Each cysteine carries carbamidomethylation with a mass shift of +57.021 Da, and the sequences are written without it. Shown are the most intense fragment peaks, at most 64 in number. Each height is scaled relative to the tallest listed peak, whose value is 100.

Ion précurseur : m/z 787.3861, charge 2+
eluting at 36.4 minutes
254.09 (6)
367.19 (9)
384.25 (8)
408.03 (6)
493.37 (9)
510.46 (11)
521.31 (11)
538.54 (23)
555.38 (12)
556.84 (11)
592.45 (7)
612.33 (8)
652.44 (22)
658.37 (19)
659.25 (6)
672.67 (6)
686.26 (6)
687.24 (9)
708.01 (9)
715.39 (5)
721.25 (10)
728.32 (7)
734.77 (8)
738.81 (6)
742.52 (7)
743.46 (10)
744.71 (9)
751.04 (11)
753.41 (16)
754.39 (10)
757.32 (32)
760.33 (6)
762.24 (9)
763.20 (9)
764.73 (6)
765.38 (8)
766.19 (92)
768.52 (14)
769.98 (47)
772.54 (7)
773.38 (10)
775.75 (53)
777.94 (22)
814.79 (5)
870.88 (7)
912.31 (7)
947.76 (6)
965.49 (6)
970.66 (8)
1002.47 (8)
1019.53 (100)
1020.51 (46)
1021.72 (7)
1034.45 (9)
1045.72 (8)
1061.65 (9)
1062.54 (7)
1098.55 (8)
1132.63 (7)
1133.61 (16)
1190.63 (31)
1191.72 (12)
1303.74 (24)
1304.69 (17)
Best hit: K(+43.01)VLGNPSNEEMNAK
Chance of being right: 45%
Competing matches: (+43.01)-KVLGNPSNEEMNAK, 40%
The peaks do not settle the modification site.
Species: Mus musculus
Peak labels, assuming the first:
  254.09 b2-NH3
  367.19 b3-NH3
  384.25 b3
  510.46 y9++
  555.38 b5
  592.45 y5
  652.44 b6
  965.49 b9-NH3
  1002.47 y9-NH3
  1019.53 y9
  1020.51 y9 isotope
  1133.61 y10
  1190.63 y11
  1191.72 y11 isotope
  1303.74 y12
  1304.69 y12 isotope

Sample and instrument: Material from Mus musculus was analysed. The sample: strain: C57BL/6J; material: soleus muscle; treatment: hypergravity. The digestion used trypsin. The mass spectrometer was LTQ Orbitrap Elite. MS2 resolution: low (0.5 m/z tolerance).